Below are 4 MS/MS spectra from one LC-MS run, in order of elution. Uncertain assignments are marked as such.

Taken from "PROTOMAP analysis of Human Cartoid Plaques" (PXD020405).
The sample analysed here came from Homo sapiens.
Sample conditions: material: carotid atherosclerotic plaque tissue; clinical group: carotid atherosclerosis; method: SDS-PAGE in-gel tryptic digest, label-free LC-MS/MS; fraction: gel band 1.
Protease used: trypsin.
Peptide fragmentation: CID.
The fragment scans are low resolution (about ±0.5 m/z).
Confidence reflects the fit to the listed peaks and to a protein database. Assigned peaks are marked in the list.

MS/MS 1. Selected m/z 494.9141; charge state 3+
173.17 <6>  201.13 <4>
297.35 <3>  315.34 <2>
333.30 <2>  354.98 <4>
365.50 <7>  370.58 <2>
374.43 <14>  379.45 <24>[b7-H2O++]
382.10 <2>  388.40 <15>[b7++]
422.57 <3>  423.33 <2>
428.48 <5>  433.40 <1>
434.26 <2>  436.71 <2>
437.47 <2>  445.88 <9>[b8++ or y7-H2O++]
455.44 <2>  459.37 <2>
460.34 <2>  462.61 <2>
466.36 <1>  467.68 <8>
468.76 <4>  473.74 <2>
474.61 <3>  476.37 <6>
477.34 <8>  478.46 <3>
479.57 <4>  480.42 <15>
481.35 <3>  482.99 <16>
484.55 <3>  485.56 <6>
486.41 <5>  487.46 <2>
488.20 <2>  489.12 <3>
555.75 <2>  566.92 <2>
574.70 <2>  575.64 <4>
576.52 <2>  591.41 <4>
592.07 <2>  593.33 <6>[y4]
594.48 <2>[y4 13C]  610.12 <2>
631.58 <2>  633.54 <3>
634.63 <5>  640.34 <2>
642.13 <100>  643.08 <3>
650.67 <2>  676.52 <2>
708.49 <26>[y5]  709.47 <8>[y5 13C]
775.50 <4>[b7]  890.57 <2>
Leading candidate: LATC(+57.02)ETVDFWLK (confidence 0.90)
Calculated monoisotopic mass: 1481.7225 Da | Precursor neutral mass: 1481.720 Da | Order taken from the database: L1-V7, F9-K12

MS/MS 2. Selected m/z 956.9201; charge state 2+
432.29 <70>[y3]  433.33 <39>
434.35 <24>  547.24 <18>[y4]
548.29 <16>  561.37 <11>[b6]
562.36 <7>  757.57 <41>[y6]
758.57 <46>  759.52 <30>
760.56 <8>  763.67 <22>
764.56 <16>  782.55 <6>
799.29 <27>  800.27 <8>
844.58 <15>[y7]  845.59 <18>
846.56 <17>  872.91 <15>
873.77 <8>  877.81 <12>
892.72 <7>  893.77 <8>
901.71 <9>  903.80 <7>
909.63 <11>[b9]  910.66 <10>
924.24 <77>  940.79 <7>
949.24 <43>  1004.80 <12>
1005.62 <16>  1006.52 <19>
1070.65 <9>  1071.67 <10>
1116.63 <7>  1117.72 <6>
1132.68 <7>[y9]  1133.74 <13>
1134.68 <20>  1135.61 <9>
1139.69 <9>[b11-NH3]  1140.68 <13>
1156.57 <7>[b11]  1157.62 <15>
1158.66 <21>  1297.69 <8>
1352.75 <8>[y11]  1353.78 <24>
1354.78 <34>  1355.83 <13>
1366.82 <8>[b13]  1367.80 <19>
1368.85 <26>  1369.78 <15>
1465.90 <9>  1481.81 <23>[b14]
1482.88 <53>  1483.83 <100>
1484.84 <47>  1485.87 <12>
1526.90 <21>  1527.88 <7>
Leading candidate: LGFAGDGYQC(+57.02)SPIDPC(+57.02)R (confidence 0.90)
Calculated monoisotopic mass: 1911.8244 Da | Precursor neutral mass: 1911.826 Da | Order taken from the database: L1-D6, G7-Y8, P12-I13, P15-R17

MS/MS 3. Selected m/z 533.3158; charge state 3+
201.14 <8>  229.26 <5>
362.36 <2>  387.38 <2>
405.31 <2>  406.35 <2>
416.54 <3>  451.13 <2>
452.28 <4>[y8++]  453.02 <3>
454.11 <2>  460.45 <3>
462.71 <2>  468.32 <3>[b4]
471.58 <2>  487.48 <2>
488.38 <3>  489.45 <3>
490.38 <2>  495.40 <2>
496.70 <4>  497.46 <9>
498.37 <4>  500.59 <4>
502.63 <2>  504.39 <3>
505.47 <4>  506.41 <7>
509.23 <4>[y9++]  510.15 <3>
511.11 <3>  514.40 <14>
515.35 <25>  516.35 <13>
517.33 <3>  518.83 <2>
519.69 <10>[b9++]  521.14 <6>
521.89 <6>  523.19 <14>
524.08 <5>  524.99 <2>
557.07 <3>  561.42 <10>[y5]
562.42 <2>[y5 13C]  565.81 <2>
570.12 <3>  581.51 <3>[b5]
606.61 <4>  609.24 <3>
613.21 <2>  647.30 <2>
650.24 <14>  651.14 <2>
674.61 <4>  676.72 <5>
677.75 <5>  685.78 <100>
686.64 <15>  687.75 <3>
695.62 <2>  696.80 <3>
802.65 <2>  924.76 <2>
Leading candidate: ILQILNTQITDIGR (confidence 0.90)
Calculated monoisotopic mass: 1596.9199 Da | Precursor neutral mass: 1596.926 Da | Order taken from the database: I1-I4, T7-I9, T10-R14

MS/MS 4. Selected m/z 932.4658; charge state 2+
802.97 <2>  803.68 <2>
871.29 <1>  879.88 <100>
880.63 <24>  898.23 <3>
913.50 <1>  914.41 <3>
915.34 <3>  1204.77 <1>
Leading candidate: DGSPVSSFSNGLQVLSGGR (confidence 0.60); other (confidence 0.40)
Precursor neutral mass: 1862.917 Da